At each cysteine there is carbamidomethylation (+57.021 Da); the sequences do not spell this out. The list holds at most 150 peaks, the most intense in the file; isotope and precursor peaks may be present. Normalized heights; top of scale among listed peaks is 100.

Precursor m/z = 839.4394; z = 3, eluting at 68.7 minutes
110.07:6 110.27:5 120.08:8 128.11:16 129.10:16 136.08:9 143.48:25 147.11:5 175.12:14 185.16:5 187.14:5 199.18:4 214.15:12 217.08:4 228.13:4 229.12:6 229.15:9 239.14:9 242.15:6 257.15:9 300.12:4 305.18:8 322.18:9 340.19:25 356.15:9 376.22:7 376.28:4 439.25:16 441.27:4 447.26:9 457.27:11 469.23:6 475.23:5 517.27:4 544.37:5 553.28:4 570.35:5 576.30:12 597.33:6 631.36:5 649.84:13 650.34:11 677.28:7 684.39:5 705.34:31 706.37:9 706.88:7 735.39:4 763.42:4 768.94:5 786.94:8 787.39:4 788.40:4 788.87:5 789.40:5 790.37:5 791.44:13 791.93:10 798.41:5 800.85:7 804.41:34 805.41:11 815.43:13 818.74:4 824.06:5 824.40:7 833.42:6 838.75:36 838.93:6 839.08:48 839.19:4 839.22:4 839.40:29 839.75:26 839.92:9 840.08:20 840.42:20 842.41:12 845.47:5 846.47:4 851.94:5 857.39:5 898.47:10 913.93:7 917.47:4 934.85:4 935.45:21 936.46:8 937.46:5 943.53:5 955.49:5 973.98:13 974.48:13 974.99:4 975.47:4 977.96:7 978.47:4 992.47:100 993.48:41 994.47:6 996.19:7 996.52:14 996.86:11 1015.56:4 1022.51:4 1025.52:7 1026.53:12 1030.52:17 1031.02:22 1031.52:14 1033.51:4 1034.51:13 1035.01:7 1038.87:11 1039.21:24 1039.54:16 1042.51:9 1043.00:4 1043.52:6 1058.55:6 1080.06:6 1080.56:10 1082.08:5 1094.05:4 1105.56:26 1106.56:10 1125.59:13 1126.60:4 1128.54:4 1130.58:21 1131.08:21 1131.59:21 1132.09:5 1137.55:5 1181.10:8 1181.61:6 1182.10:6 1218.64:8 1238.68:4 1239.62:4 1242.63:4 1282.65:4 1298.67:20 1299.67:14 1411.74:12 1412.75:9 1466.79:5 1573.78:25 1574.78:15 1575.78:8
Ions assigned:
147.11: y1 +K
305.18: y3 +GT
376.22: y4 +A
447.26: y5 +A
576.30: y6 +E
705.34: y7 +E
804.41: y8 +V
935.45: y9 +M
992.47: y10 +G
1105.56: y11 +L
553.28: y11++
1218.64: y12 +I
1573.78: y15 +PEE
787.39: y15++
973.98: y18++ +NMK
1030.52: y19++ +L
1080.06: y20++ +V
1130.58: y21++ +T
1181.10: y22++ +T
257.15: b2 +[+42.0106]-IT
457.27: b4 +TV
570.35: b5 +L
684.39: b6 +N
815.43: b7 +M
943.53: b8 +K
1298.67: b11 +PEE
649.84: b11++
1411.74: b12 +I
706.37: b12++
791.44: b14++ +LG
129.10: y1-H2O
239.14: b2-H2O
340.19: b3-H2O
439.25: b4-H2O
798.41: b7-NH3
1026.53: b18-H2O++
128.11: a1
229.15: a2
228.13: internal LN
229.12: internal VE
356.15: internal PEE
469.23: internal PEEI
650.34: b11++ isotope
791.93: b14++ isotope
805.41: y8 isotope
936.46: y9 isotope
937.46: y9 2nd isotope
974.48: y18++ isotope
974.99: y18++ 2nd isotope
993.48: y10 isotope
1031.02: y19++ isotope
1031.52: y19++ 2nd isotope
1080.56: y20++ isotope
1106.56: y11 isotope
1131.08: y21++ isotope
1131.59: y21++ 2nd isotope
1132.09: y21++ 3rd isotope
1181.61: y22++ isotope
1299.67: b11 isotope
1412.75: b12 isotope
1574.78: y15 isotope
1575.78: y15 2nd isotope
Peptide: [+42.0106]-ITTVLNMKPEEILGMVEEAAGTK [fair, 80%]
Precursor neutral mass: 2515.296 Da

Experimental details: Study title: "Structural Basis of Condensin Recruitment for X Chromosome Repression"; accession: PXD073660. The analysed material came from Caenorhabditis elegans. Experimental condition: treatment: BS3 cross-linking; dose: 0.5 mM BS3; extract: in-gel trypsin digest of cross-linked bands. Digestion enzyme: trypsin. These spectra were measured on Orbitrap Ascend.